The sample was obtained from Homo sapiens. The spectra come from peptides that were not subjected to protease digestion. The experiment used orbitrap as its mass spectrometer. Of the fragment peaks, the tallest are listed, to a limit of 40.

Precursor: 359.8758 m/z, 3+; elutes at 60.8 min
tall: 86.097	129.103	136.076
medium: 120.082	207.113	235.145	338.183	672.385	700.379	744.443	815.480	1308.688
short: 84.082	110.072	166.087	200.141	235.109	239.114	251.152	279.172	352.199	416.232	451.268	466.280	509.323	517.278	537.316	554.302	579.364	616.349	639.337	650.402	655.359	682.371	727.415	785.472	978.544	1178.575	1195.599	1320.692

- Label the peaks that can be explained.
  166.087 y1+
279.172 y2+
416.232 y3+
517.278 y4+
616.349 y5+
744.443 y6+
815.480 y7+
978.544 y8+
727.415 y6-NH3+
235.145 a2+
200.141 internal-AK
207.113 internal-YA-CO
235.109 internal-YA
239.114 internal-TH
251.152 internal-HL
338.183 internal-VTH
352.199 internal-THL
451.268 internal-VTHL
466.280 internal-KVTH
84.082 immonium K-NH3
86.097 immonium L/I
110.072 immonium H
120.082 immonium F
136.076 immonium Y

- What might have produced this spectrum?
    VYAKVTHLF (confident)

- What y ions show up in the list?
  y1, y2, y3, y4, y5, y6, y7 and y8.

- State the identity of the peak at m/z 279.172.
  The signal at m/z 279.172 corresponds to y2+, namely the last 2 residues (LF), charge 1+.

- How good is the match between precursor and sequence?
  Taking 359.8746 as the calculated m/z, the error equals +3.4 ppm.